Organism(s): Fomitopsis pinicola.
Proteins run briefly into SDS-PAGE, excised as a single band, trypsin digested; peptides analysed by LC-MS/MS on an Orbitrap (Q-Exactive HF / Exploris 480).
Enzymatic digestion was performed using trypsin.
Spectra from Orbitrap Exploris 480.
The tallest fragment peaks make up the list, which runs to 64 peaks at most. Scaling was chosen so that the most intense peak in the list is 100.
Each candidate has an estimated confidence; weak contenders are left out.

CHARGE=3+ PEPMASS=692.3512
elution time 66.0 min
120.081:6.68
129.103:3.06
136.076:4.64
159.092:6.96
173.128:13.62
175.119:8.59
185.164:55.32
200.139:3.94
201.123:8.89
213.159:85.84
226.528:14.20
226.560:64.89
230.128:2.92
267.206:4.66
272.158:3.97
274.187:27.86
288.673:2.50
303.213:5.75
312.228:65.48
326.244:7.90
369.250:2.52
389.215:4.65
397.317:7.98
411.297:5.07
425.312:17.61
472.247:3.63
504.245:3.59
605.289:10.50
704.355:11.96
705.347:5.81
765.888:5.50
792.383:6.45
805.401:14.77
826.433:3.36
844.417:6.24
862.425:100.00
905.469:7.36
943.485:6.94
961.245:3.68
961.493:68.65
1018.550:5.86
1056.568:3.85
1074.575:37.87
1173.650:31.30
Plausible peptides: {"SLAWSPDSNVLISASEDKR": "90%"}
Mods: none
Formula: C89H143N25O32
Monoisotopic mass: 2074.0331 Da
Precursor mass error: -0.6 ppm
Share of listed intensity explained: 10%
Bond coverage: 9 of 18
Precursor neutral mass: 2074.032 Da
Residues the ladder does not order: S1-L2, W4-S5, P6-V10, A14-D17
Explained peaks:
ion	m/z
imm W	159.09
a2	173.13
y1	175.12
b2	201.12
b3	272.16
y2	303.21
y6	705.35
y14++	765.89
y7	792.38
y8	905.47
y9	1018.55